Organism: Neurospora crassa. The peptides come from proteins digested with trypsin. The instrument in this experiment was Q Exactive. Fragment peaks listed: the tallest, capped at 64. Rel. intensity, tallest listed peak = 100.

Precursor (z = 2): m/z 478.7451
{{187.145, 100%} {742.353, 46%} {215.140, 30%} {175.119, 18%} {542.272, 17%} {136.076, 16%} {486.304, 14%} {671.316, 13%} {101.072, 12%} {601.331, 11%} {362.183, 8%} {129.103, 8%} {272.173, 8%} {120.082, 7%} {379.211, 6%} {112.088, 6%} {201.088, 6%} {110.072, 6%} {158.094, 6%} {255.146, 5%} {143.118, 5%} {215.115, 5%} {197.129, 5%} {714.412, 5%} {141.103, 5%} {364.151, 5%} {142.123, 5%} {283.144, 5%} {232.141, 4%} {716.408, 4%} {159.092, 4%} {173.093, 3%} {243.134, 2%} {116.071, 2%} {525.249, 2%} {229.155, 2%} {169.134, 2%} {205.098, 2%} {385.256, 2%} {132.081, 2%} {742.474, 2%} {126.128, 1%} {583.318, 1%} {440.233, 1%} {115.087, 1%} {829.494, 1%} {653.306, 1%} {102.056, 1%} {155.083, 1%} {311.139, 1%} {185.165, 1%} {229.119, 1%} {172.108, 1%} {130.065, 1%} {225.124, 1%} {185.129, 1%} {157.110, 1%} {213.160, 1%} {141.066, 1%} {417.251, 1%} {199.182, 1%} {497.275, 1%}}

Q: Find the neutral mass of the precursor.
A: 955.476 Da = 2 × (m/z − 1.00728).

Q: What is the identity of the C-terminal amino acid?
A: Arginine, i.e. R.

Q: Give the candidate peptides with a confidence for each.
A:
* TLAEYFGR (prob. 0.99)

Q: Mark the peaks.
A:
m/z 175.119: y1
m/z 232.141: y2
m/z 379.211: y3
m/z 542.272: y4
m/z 671.316: y5
m/z 742.353: y6
m/z 215.140: b2
m/z 157.110: y1-H2O
m/z 158.094: y1-NH3
m/z 215.115: y2-NH3
m/z 362.183: y3-NH3
m/z 525.249: y4-NH3
m/z 653.306: y5-H2O
m/z 197.129: b2-H2O
m/z 187.145: a2
m/z 173.093: internal-AE-CO
m/z 185.129: internal-LA
m/z 201.088: internal-AE
m/z 205.098: internal-FG
m/z 283.144: internal-YF-CO
m/z 311.139: internal-YF
m/z 364.151: internal-AEY
m/z 102.056: E immonium
m/z 112.088: R-NH3 immonium
m/z 120.082: F immonium
m/z 136.076: Y immonium